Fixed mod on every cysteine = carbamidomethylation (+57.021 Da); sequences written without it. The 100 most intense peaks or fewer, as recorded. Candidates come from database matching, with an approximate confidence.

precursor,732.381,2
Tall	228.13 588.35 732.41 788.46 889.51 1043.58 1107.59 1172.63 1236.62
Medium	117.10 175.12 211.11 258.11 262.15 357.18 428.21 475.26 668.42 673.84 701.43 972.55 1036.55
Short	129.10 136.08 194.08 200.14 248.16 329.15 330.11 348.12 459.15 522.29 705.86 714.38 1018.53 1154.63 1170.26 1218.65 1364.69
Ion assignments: 1172.63: y11-CH4SO | 889.51: y8 | 228.13: b2 | 1236.62: y11 | 788.46: y7 | 1043.58: y10-CH4SO | 1107.59: y10 | 588.35: y5 | 972.55: y9-CH4SO | 1036.55: y9 | 475.26: y4 | 357.18: b3 | 701.43: y6 | 673.84: y12-H2O(2+) | 211.11: b2-NH3 | 262.15: y2 | 258.11: internal-QE | 175.12: y1 | 428.21: b4 | 348.12: internal-EAM[+15.9949] | 329.15: internal-QEA | 1018.53: y9-H2O | 1364.69: y12 | 200.14: a2 | 330.11: internal-EAM[+15.9949]-H2O
Candidates, best first:
1. VQEAM[+15.9949]TSILNVSR [0.99]
Mods: oxidation on M5
Elemental formula: C60H106N18O22S
Matched intensity: 78%
Bonds covered: 11 of 12
Species: Saccharomyces cerevisiae
Order not shown by the fragments: N10-V11

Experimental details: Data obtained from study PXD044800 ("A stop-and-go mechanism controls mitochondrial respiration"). The specimen is from Saccharomyces cerevisiae. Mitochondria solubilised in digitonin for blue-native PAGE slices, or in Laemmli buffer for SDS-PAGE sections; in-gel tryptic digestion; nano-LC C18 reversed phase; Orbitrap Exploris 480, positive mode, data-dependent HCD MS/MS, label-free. Conditions of this sample: material: mitochondria. The peptides result from digestion with trypsin. Spectra from Orbitrap Exploris 480.